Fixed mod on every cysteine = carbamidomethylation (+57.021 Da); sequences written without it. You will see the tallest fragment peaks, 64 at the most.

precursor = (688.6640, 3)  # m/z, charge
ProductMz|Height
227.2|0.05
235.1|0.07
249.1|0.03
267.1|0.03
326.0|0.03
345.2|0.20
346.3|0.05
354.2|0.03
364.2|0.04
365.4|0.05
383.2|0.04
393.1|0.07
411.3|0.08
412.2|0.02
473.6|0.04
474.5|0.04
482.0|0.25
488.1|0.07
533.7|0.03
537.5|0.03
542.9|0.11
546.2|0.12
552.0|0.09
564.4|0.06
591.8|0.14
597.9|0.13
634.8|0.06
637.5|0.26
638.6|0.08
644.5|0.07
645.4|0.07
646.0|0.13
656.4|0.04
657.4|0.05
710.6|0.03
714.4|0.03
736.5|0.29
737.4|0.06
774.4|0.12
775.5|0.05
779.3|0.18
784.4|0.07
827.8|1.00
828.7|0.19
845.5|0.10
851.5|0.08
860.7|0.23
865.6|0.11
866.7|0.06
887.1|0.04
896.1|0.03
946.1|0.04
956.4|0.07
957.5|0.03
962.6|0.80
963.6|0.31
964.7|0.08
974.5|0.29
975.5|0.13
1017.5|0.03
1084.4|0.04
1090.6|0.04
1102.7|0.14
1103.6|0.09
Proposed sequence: GSEHPHEAQ(deam)KPEVYELRG
How sure: 0.98
Modified residues: deamidation on Q9
Formula: C89H134N26O31
Explained intensity: 77%
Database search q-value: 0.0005
Measured neutral mass: 2062.970 Da
Fragment ions: y3 (345.2), a4 (383.2), b4 (411.3), b4 iso1 (412.2), y8²⁺ (482.0), b10-H2O²⁺ (542.9), y9²⁺ (546.2), b10²⁺ (552.0), y15³⁺ (597.9), y5 (637.5), y5 iso1 (638.6), y11²⁺ (646.0), y12²⁺ (710.6), b13²⁺ (714.4), y6 (736.5), y6 iso1 (737.4), b7 (774.4), b7 iso1 (775.5), y13²⁺ (779.3), y14²⁺ (827.8), b8 (845.5), b15-H2O²⁺ (851.5), b15²⁺ (860.7), y7 (865.6), y7 iso1 (866.7), y15²⁺ (896.1), b9-H2O (956.4), y8 (962.6), y8 iso1 (963.6), b9 (974.5), b9 iso1 (975.5), b10 (1102.7), b10 iso1 (1103.6)

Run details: Taxonomy: Bacillus subtilis subsp. subtilis str. 168. Sample details: strain: 168; material: cells; medium: LB; extract: anti-FLAG affinity pull-down, in-gel tryptic digest. Digested with trypsin. Measurements were performed with Q Exactive Plus as the instrument. Fragment tolerance: 0.5 m/z.